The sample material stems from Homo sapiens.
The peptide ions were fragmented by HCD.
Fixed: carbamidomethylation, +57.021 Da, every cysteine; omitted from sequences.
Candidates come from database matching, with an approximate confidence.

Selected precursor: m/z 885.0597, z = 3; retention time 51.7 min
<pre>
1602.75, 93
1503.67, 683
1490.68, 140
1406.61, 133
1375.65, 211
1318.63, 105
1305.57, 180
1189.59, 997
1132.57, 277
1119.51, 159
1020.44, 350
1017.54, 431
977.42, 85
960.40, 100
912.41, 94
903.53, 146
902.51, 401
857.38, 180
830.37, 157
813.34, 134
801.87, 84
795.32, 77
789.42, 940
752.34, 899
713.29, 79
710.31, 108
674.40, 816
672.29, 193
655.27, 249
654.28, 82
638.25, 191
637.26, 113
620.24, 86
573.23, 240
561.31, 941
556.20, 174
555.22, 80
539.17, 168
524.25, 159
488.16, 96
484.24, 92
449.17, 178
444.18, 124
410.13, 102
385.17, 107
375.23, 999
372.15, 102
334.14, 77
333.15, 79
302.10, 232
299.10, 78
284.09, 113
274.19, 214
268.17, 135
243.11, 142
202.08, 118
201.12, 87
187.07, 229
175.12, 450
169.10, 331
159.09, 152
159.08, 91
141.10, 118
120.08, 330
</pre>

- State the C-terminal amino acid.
  Arginine, written R.

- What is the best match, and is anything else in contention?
  1. SNNQEVSAFGEDGEGDDLDLWTVR	confident

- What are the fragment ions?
  175.12 [y1], 274.19 [y2], 375.23 [y3], 561.31 [y4], 674.40 [y5], 789.42 [y6], 902.51 [y7], 1017.54 [y8], 1132.57 [y9], 1189.59 [y10], 1318.63 [y11], 1375.65 [y12], 1490.68 [y13], 912.41 [y16^2+], 202.08 [b2], 444.18 [b4], 573.23 [b5], 672.29 [b6], 830.37 [b8], 299.10 [b3-NH3], 555.22 [b5-H2O], 556.20 [b5-NH3], 654.28 [b6-H2O], 655.27 [b6-NH3], 813.34 [b8-NH3], 960.40 [b9-NH3], 159.08 [internal SA], 187.07 [internal GE], 201.12 [internal TV], 243.11 [internal NQ], 284.09 [internal GED-H2O], 302.10 [internal GED], 334.14 [internal FGE], 372.15 [internal NQE], 449.17 [internal FGED], 120.08 [Imm-F], 159.09 [Imm-W]

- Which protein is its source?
  Stromal cell-derived factor 2-like protein 1 (SDF2L1, Q9HCN8), residues 125 to 148.

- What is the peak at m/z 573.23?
  m/z: 573.23 | Ion: b5 | Description: the first 5 residues (SNNQE), charge 1+